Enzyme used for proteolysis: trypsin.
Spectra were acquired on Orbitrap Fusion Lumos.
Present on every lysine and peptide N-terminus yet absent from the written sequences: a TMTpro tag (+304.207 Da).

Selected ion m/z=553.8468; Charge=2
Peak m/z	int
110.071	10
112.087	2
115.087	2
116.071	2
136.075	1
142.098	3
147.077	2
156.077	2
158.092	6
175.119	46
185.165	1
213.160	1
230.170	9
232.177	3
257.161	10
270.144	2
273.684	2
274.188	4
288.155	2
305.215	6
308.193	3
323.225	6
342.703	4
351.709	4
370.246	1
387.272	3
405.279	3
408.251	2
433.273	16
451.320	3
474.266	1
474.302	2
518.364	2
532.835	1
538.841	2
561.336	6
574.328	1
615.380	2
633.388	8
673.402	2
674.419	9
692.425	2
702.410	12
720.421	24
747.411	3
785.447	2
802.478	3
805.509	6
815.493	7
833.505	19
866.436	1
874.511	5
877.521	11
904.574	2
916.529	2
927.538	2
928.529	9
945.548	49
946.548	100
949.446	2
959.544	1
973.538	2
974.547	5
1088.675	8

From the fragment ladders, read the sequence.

With a charge of 2+, the precursor at m/z 553.8468 amounts to 1105.679 Da as a neutral molecule.

Starting from water plus a proton (19.018), the y series reads from the C-terminus:
y1 175.119: +156.101 = R
y2 274.188: +99.069 = V
y3 387.272: +113.084 = L/I
y4 474.302: +87.030 = S
y5 561.336: +87.034 = S
y6 674.419: +113.083 = L/I
The whole peptide (MH+) lies 432.27 above the last y ion, matching Q with the terminal +304.21

b ladder as read from the N-terminus, with a proton (1.007) as the base:
b1 433.273: +432.266 = Q with the terminal +304.21
b3 633.388: +200.115 = maybe L/I + S, or T + V; order not shown
b4 720.421: +87.033 = S
b5 833.505: +113.084 = L/I
Final b -> MH+ less water: 255.17 = maybe R + V; order not shown

The peptide that matches is QLSSLVR, with a calculated mass of 1105.678 Da. Telling L from I takes more than these masses.

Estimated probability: 0.90
Alternatives: QISSLVR (confidence 0.05)
Labelled peaks, assuming the first:
112.087  R-NH3 immonium
158.092  y1-NH3
175.119  y1
257.161  y2-NH3
270.144  int LSS-H2O
274.188  y2
288.155  int LSS
305.215  cleaved tag
370.246  y3-NH3
387.272  y3
405.279  a1
433.273  b1
474.302  y4
518.364  a2
561.336  y5
615.380  b3-H2O
633.388  b3
674.419  y6
692.425  a4
702.410  b4-H2O
720.421  b4
805.509  a5
815.493  b5-H2O
833.505  b5